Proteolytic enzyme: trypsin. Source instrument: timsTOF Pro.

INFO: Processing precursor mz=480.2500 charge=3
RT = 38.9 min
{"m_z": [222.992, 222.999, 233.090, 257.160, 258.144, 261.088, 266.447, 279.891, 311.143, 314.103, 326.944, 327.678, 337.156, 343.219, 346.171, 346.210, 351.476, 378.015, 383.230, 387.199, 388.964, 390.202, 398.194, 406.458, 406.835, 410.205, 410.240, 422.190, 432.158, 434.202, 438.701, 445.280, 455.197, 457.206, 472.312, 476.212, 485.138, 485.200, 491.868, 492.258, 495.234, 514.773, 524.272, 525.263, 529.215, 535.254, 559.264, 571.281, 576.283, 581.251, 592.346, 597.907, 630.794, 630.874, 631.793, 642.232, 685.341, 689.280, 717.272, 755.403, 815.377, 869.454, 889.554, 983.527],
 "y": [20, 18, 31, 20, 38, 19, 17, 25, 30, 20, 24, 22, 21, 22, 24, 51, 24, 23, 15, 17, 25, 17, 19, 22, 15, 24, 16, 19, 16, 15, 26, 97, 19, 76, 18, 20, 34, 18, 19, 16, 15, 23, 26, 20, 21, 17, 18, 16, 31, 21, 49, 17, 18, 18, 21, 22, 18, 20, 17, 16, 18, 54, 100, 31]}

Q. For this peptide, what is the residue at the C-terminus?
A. Lysine, K.

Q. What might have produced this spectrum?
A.
1. GDVNAINYFVAQK [0.99]

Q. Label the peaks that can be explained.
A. 257.160 -> y2-H2O | 258.144 -> y2-NH3 | 346.210 -> y3 | 445.280 -> y4 | 457.206 -> b5 | 592.346 -> y5 | 869.454 -> y7

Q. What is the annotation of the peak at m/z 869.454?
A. m/z 869.454 is identified as y7, representing the last 7 residues (NYFVAQK), charge 1+.